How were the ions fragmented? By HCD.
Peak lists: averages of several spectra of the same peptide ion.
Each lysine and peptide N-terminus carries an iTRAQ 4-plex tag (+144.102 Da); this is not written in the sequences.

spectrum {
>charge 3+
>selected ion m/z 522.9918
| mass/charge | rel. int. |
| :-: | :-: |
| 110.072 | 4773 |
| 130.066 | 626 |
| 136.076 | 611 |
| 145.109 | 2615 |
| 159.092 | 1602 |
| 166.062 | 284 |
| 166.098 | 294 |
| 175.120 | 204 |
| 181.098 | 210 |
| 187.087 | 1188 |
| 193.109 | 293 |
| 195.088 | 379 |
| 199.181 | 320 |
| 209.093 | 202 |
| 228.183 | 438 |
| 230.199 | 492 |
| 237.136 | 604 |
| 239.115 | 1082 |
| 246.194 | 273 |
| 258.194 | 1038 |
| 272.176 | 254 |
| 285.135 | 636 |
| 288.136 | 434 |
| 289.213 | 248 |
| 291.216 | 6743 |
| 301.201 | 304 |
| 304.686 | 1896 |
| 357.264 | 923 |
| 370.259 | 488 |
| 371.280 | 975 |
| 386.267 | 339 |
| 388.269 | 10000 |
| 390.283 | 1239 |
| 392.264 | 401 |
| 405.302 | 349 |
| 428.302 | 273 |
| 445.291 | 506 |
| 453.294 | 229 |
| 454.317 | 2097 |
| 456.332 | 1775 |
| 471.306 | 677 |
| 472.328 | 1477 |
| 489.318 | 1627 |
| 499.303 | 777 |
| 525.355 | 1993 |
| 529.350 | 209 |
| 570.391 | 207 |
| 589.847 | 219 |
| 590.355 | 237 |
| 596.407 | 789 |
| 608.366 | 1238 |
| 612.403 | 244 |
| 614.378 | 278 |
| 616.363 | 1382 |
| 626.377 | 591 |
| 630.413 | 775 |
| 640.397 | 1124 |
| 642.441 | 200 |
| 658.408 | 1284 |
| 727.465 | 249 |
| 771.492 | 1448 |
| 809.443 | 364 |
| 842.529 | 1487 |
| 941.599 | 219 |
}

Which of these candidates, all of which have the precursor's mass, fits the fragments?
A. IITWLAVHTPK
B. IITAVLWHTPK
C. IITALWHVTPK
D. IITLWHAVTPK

It's A: IITWLAVHTPK. A count of matched b and y ions gives 12 for A, 10 for B, 8 for C and 8 for D.

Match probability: 99%
Identified fragments: immonium H at 110.07, cleaved tag at 145.11, immonium W at 159.09, a(1) at 230.20, int VH at 237.14, int HT at 239.12, b(1) at 258.19, int TW at 288.14, y(1) at 291.22, y(4)-H2O²⁺ at 304.69, y(2)-H2O at 370.26, b(2) at 371.28, y(2) at 388.27, b(3)-H2O at 454.32, y(3)-H2O at 471.31, b(3) at 472.33, y(3) at 489.32, y(9)-H2O²⁺ at 589.85, b(9)²⁺ at 590.36, y(4)-H2O at 608.37, y(4) at 626.38, a(4) at 630.41, b(4)-H2O at 640.40, b(4) at 658.41, b(5) at 771.49, b(6) at 842.53, b(7) at 941.60